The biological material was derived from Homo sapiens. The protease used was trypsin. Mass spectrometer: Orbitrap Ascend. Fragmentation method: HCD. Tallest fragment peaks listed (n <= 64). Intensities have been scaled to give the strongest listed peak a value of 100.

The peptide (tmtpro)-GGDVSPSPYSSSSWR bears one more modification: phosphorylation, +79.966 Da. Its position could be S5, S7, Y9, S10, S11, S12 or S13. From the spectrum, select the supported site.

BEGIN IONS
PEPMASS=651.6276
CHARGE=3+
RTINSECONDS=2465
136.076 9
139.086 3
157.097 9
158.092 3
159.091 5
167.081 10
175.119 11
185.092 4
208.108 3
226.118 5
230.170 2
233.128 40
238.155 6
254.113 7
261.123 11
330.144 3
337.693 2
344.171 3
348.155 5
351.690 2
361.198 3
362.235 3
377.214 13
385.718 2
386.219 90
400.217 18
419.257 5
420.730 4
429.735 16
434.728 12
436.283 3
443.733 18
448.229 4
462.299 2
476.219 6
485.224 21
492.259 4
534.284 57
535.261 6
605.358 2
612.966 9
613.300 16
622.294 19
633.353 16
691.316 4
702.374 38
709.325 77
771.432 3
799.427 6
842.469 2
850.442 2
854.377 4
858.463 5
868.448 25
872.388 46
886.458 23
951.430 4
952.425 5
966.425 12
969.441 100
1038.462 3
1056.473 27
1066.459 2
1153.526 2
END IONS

The site is S5: (tmtpro)-GGDVS(ph)PSPYSSSSWR. The assignment to S5 agrees with y9 at 1056.473 and y10 at 1153.526, while the assignment to S7 does not. The assignment to S5 agrees with y7 at 872.388, y8 at 969.441 and y9 at 1056.473, while the assignment to Y9 does not. The fragment evidence, y6 at 709.325, y7 at 872.388 and y8 at 969.441, agrees with S5 but not with S10.

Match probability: 99%
Labelled peaks:
- y8, 969.441
- y6, 709.325
- b3, 534.284
- y7, 872.388
- internal PY-CO, 233.128
- b5-H3PO4, 702.374
- y9, 1056.473
- b7-H3PO4, 886.458
- y8 2+, 485.224
- y5, 622.294
- b4, 633.353
- b7-H2O, 966.425
- y1, 175.119
- internal PY, 261.123
- internal PS-H2O, 167.081
- Y immonium, 136.076
- internal PS-CO, 157.097
- y4, 535.261
- y8-H2O 2+, 476.219
- b6-H3PO4, 799.427
- W immonium, 159.091
- internal SPY, 348.155
- y8-H2O isotope, 952.425
- b2, 419.257
- y8-H2O, 951.430
- y7-H2O, 854.377
- internal PS, 185.092
- y3, 448.229
- y6-H2O, 691.316
- y2-NH3, 344.171
- b1, 362.235
- y2, 361.198
- y1-NH3, 158.092
- internal SPY-H2O, 330.144
- y9-H2O, 1038.462
- y10, 1153.526
- a4, 605.358